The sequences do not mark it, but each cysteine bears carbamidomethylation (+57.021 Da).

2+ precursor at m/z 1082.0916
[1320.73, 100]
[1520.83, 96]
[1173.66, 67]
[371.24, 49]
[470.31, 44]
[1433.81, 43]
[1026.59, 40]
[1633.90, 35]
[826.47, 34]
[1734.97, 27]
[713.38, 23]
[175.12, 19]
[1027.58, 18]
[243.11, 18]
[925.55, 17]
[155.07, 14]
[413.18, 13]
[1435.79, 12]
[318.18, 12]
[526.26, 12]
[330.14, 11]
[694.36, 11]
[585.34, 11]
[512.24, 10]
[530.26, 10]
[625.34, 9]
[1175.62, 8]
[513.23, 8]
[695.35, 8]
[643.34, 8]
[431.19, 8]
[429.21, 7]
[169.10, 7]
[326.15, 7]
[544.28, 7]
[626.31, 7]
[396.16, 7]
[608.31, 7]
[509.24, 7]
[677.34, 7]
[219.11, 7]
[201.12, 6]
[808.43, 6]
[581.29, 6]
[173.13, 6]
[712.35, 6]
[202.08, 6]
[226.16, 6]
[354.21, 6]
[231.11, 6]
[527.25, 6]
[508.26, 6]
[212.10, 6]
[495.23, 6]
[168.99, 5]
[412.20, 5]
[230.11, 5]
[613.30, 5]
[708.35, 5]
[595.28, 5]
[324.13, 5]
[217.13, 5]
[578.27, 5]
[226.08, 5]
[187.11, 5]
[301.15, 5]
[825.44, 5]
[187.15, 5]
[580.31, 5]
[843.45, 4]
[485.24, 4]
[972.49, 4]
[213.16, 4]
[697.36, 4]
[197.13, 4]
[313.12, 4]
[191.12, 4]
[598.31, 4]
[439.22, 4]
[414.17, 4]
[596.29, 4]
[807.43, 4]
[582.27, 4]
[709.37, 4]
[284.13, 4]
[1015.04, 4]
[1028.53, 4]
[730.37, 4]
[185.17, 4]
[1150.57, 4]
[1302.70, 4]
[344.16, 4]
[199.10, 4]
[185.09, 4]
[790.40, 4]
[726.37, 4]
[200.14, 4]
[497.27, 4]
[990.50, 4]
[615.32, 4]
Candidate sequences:
  VSNQTLSLFFTVLQDVPVR [very high, 99%]
Precursor error: -2.3 ppm | Intensity explained: 69% | Cleavages seen: 16 of 18 | Protein's organism: Homo sapiens | Observed mass: 2162.169 Da | Stretches of unproven order: V1-S2, P17-V18
Fragment annotation:
y11 1320.73
y13 1520.83
y10 1173.66
y3 371.24
y4 470.31
y12 1433.81
y9 1026.59
y14 1633.90
y7 826.47
y15 1734.97
y6 713.38
y1 175.12
int. NQ 243.11
y8 925.55
int. SNQ 330.14
y5 585.34
b5-H2O 512.24
b5 530.26
b5-NH3 513.23
b6 643.34
int. SNQT 431.19
b4 429.21
b2-H2O 169.10
b6-NH3 626.31
int. LS 201.12
int. LS-CO 173.13
b7-H2O 712.35
int. SN 202.08
y3-NH3 354.21
int. QT-H2O 212.10
int. QT 230.11
b2 187.11
b3 301.15
b8-H2O 825.44
b8 843.45
int. VL 213.16
int. VP 197.13
b7 730.37
int. VL-CO 185.17
int. NQT 344.16

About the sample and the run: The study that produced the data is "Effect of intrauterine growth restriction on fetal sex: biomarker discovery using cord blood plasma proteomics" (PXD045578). Origin (species): Homo sapiens. The study compares cord blood plasma proteomes of neonates with intrauterine growth restriction (IUGR) against appropriate-for-gestational-age (AGA) neonates. It looks for protein changes and cardiometabolic risk markers. Experimental condition: material: cord blood plasma. Proteins were cut into peptides with trypsin. The measurements used Orbitrap Fusion Lumos as the mass spectrometer and HCD for fragmentation.